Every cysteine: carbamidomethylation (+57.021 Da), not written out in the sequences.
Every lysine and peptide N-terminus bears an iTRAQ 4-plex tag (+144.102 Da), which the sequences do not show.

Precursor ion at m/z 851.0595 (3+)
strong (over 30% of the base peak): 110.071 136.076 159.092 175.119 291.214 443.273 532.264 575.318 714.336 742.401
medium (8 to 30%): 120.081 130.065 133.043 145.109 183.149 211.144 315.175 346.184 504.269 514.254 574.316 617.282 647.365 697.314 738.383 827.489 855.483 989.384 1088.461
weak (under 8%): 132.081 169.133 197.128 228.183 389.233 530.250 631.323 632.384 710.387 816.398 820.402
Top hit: NSWPLLYGDSWVCDPSSMHR
Est. probability: 99%
Mods: only the fixed ones; Chemical formula: C110[13C]3H163N30[15N]O33S2; Error: +1.0 ppm; Bonds covered: 10 of 19; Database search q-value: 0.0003; Source protein: Maestro heat-like repeat-containing protein family member 7 (Mroh7, A2AVR2); Position in protein: 1229-1248; Protein's organism: Mus musculus; Precursor neutral mass: 2550.157 Da; Stretches of unproven order: N1-S2, P4-L5, Y7-W11, C13-D14, S17-H19
Ions assigned: y6 (714.336), imm W (159.092), imm Y (136.076), y1 (175.119), b3 (532.264), imm H (110.071), b5 (742.401), intact tag (145.109), b6 (855.483), y8 (989.384), a3 (504.269), b3-H2O (514.254), b2 (346.184), y9 (1088.461), int(PL) (211.144), y5 (617.282), a6 (827.489), int(PL-CO) (183.149), y6-NH3 (697.314), imm C(cam) (133.043), y4 (530.250)

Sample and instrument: Derived from Mus musculus. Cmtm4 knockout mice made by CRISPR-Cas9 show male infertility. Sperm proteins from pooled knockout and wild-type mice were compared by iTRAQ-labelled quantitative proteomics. Digestion: trypsin. Mass spectrometer used: Q Exactive.